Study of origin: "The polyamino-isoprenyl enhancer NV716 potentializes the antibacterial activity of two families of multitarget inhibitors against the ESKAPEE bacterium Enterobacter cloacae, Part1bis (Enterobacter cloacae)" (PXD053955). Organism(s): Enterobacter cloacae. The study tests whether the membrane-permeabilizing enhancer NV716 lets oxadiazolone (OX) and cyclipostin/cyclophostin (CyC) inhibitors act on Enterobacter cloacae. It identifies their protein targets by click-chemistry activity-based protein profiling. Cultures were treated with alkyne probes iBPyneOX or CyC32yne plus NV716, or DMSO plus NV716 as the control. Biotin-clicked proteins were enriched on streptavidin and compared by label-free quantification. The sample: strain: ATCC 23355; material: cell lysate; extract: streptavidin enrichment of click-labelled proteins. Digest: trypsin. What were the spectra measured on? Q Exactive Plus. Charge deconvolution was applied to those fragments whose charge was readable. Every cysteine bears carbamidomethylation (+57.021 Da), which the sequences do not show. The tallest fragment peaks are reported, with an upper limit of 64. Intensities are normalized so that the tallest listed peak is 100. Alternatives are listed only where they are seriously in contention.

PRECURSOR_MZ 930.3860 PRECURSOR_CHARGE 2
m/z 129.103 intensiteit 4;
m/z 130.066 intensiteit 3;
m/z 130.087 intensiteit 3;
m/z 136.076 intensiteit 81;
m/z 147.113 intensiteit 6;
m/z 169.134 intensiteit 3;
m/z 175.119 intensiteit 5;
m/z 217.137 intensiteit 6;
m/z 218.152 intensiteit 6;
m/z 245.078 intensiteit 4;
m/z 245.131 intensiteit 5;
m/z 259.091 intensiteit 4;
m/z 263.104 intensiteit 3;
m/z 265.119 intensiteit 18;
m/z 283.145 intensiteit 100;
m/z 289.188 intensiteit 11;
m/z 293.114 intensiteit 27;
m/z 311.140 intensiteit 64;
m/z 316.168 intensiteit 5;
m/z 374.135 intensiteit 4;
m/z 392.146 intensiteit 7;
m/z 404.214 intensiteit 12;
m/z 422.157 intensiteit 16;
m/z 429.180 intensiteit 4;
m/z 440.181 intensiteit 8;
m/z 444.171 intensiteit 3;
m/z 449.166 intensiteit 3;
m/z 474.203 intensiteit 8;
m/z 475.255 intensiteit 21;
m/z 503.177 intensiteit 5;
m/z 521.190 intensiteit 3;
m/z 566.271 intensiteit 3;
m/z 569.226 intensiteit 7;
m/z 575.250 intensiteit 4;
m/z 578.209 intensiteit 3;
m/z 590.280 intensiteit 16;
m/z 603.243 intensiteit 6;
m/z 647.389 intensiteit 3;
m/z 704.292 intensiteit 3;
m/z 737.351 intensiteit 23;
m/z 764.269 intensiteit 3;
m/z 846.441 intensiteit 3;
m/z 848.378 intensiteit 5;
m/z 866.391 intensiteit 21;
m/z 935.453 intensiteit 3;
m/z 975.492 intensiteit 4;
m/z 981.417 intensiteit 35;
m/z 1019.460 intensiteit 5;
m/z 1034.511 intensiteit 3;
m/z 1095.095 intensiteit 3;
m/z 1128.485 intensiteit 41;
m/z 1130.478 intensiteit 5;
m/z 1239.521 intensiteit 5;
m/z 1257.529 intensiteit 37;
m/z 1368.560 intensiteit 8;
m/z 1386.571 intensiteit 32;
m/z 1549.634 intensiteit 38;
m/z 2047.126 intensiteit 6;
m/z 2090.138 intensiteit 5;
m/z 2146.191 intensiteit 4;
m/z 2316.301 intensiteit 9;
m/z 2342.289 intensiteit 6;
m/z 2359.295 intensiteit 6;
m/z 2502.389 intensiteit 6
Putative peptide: YFYEEFDEFDADAAK, probability 0.99
Chemical formula: C87H110N16O30; Matched intensity: 85%; Backbone bonds with an ion: 13 of 14; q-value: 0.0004; Precursor neutral mass: 1858.757 Da
Fragment assignments:
m/z 129.103 intensiteit 4 "y1-H2O";
m/z 130.066 intensiteit 3 "?";
m/z 130.087 intensiteit 3 "y1-NH3";
m/z 136.076 intensiteit 81 "imm Y";
m/z 147.113 intensiteit 6 "y1";
m/z 169.134 intensiteit 3 "?";
m/z 175.119 intensiteit 5 "?";
m/z 217.137 intensiteit 6 "?";
m/z 218.152 intensiteit 6 "y2";
m/z 245.078 intensiteit 4 "internal DE";
m/z 245.131 intensiteit 5 "?";
m/z 259.091 intensiteit 4 "internal EE";
m/z 263.104 intensiteit 3 "internal FD";
m/z 265.119 intensiteit 18 "internal YE-CO";
m/z 283.145 intensiteit 100 "a2";
m/z 289.188 intensiteit 11 "y3";
m/z 293.114 intensiteit 27 "internal YE";
m/z 311.140 intensiteit 64 "b2";
m/z 316.168 intensiteit 5 "?";
m/z 374.135 intensiteit 4 "internal EFD-H2O";
m/z 392.146 intensiteit 7 "internal EFD";
m/z 404.214 intensiteit 12 "y4";
m/z 422.157 intensiteit 16 "internal YEE";
m/z 429.180 intensiteit 4 "?";
m/z 440.181 intensiteit 8 "internal FYE";
m/z 444.171 intensiteit 3 "?";
m/z 449.166 intensiteit 3 "internal FDAD";
m/z 474.203 intensiteit 8 "b3";
m/z 475.255 intensiteit 21 "y5";
m/z 503.177 intensiteit 5 "?";
m/z 521.190 intensiteit 3 "internal EEFD";
m/z 566.271 intensiteit 3 "?";
m/z 569.226 intensiteit 7 "internal FYEE";
m/z 575.250 intensiteit 4 "a4";
m/z 578.209 intensiteit 3 "?";
m/z 590.280 intensiteit 16 "y6";
m/z 603.243 intensiteit 6 "b4";
m/z 647.389 intensiteit 3 "?";
m/z 704.292 intensiteit 3 "?";
m/z 737.351 intensiteit 23 "y7";
m/z 764.269 intensiteit 3 "?";
m/z 846.441 intensiteit 3 "?";
m/z 848.378 intensiteit 5 "y8-H2O";
m/z 866.391 intensiteit 21 "y8";
m/z 935.453 intensiteit 3 "?";
m/z 975.492 intensiteit 4 "?";
m/z 981.417 intensiteit 35 "y9";
m/z 1019.460 intensiteit 5 "?";
m/z 1034.511 intensiteit 3 "?";
m/z 1095.095 intensiteit 3 "?";
m/z 1128.485 intensiteit 41 "y10";
m/z 1130.478 intensiteit 5 "?";
m/z 1239.521 intensiteit 5 "y11-H2O";
m/z 1257.529 intensiteit 37 "y11";
m/z 1368.560 intensiteit 8 "y12-H2O";
m/z 1386.571 intensiteit 32 "y12";
m/z 1549.634 intensiteit 38 "y13";
m/z 2047.126 intensiteit 6 "?";
m/z 2090.138 intensiteit 5 "?";
m/z 2146.191 intensiteit 4 "?";
m/z 2316.301 intensiteit 9 "?";
m/z 2342.289 intensiteit 6 "?";
m/z 2359.295 intensiteit 6 "?";
m/z 2502.389 intensiteit 6 "?"